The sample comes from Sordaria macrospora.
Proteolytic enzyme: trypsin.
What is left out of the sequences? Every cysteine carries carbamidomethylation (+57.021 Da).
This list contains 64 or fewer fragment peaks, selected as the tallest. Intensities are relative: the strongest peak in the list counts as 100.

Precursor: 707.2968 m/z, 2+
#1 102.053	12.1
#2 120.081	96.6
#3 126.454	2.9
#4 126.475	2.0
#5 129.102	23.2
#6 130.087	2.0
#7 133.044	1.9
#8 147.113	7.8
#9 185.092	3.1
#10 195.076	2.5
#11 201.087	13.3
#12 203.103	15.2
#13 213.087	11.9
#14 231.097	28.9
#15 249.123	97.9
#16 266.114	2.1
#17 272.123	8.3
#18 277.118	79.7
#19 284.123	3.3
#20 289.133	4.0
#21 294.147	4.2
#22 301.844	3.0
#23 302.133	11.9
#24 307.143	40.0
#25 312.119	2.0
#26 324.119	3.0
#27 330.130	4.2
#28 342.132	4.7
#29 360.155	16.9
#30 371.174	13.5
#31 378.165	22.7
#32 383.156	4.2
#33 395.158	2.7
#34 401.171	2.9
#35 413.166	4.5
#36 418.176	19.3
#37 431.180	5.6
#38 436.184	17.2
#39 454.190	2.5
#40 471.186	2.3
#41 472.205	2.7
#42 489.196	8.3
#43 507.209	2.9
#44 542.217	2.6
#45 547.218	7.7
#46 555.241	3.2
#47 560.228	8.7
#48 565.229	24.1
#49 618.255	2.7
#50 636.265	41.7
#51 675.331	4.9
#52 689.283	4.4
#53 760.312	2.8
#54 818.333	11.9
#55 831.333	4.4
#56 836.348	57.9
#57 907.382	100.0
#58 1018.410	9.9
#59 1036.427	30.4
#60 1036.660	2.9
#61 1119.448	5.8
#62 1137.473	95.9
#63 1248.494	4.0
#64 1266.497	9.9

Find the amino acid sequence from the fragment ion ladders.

Precursor at m/z 707.2968 and 2+, hence neutral mass 1412.579 Da.

y fragments, read from the C-terminus, starting with one water and one proton (19.018):
y1 147.113: +128.095 = K
y2 307.143: +160.030 = C(+57.02)
y3 436.184: +129.041 = E
y4 565.229: +129.045 = E
y5 636.265: +71.036 = A
y7 836.348: +200.083 = a gap that fits A + E (order open)
y8 907.382: +71.034 = A
y9 1036.427: +129.045 = E
y10 1137.473: +101.046 = T
Intact peptide (MH+) less the final y ion: 276.11 = a gap that fits E + F (order open)

b series | from N-terminus | start H+ (1.007):
b2 277.118: +276.111 = a gap that fits E + F (order open)
b3 378.165: +101.047 = T
b4 507.209: +129.044 = E

Result: <gap 276.111>TEA<gap 200.083>AEECK, incomplete where a mass is shown.

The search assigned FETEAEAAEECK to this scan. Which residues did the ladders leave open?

FE weighs 276.111, for the gap of 276.111.
EA weighs 200.080, for the gap of 200.083.
The peptide's calculated mass is 1412.577 Da.

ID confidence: almost certain, 99%
Ion assignments:
120.081: imm. F
129.102: y1-H2O
130.087: y1-NH3
133.044: imm. C(cam)
147.113: y1
201.087: internal EA
203.103: internal ET-CO
213.087: internal ET-H2O
231.097: internal ET
249.123: a2
272.123: internal AEA
277.118: b2
284.123: internal TEA-H2O
289.133: y2-H2O
302.133: internal TEA
307.143: y2
312.119: internal EAE-H2O
330.130: internal EAE
360.155: b3-H2O
378.165: b3
418.176: y3-H2O
431.180: internal ETEA
436.184: y3
489.196: b4-H2O
507.209: b4
547.218: y4-H2O
565.229: y4
618.255: y5-H2O
636.265: y5
689.283: b6-H2O
760.312: b7-H2O
818.333: y7-H2O
836.348: y7
907.382: y8
1018.410: y9-H2O
1036.427: y9
1137.473: y10
1248.494: y11-H2O